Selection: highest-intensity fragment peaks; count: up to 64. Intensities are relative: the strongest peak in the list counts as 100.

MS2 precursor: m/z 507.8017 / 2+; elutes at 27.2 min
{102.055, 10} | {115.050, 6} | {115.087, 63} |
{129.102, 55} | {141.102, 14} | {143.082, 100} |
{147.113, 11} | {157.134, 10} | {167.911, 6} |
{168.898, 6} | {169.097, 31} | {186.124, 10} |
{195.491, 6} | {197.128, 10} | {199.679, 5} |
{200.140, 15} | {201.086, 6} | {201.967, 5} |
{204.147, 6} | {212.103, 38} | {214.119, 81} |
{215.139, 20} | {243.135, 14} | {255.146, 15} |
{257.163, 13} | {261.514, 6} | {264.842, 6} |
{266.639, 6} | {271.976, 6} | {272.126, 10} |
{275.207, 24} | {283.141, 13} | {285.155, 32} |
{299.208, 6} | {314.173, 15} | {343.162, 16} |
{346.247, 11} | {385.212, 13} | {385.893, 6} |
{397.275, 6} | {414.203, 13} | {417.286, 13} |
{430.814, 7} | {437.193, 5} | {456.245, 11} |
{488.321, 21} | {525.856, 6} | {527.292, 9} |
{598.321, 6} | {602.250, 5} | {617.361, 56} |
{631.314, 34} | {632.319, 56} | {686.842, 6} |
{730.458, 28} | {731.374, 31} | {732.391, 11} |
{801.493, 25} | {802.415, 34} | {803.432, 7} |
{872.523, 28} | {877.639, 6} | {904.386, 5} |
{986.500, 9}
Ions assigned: {"E immonium": 102.055, "a2": 115.087, "y1-18": 129.102, "b2": 143.082, "y1": 147.113, "a3": 186.124, "int(AK)": 200.140, "int(EA)": 201.086, "b3": 214.119, "int(IE-28)": 215.139, "int(IE)": 243.135, "a4": 257.163, "int(EAA)": 272.126, "y2": 275.207, "b4": 285.155, "int(AIE)": 314.173, "int(EAAA)": 343.162, "y3": 346.247, "int(AAIE)": 385.212, "y4": 417.286, "y5": 488.321, "b6": 527.292, "b7": 598.321, "y6": 617.361, "y7": 730.458, "y8": 801.493, "y9": 872.523}
Possible peptides:
1. AAAAIEAAAKK (99%)
Modifications: none; Monoisotopic mass: 1013.5869 Da; Mass error: +1.9 ppm; Bonds covered: 9 of 10; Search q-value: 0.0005; Source protein: Talin-1 (TLN1, Q9Y490); Protein positions: 2312-2322; Taxon: Homo sapiens; Measured neutral mass: 1013.589 Da; Order not shown by the fragments: none

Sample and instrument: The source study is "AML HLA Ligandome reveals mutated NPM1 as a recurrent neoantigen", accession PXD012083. Material from Homo sapiens was analysed. Sample details: material: peripheral blood mononuclear cells; clinical group: acute myeloid leukemia; extract: HLA-bound peptides (immunoprecipitation). There was no protease digestion in this experiment. Dissociation method: HCD.